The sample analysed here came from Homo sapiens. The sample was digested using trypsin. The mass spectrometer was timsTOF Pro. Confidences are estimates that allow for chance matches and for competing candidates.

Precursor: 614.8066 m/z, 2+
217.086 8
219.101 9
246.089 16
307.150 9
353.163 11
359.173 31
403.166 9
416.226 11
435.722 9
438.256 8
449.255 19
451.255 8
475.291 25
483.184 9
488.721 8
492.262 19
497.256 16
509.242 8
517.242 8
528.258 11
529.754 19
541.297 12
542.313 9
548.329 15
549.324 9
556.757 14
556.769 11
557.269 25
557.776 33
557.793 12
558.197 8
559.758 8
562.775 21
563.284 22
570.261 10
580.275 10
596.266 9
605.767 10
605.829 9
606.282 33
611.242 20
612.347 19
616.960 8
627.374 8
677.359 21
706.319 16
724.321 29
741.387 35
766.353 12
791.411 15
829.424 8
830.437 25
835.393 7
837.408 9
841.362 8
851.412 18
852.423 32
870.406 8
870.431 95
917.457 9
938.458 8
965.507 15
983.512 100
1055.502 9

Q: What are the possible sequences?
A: NMIEEHSQLK (0.99)

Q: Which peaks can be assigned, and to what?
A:
y4: 475.291
y5: 612.347
y6: 741.387
y7: 870.431
y7²⁺: 435.722
y8: 983.512
y8²⁺: 492.262
y9²⁺: 557.776
b2: 246.089
b3: 359.173
b7: 841.362
y7-H2O: 852.423
y8-H2O: 965.507
precursor-NH3²⁺: 606.282
internal-EEHS: 483.184

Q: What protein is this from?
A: Triple functional domain protein (TRIO, O75962), residues 255 to 264.

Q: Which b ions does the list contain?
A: b2, b3 and b7.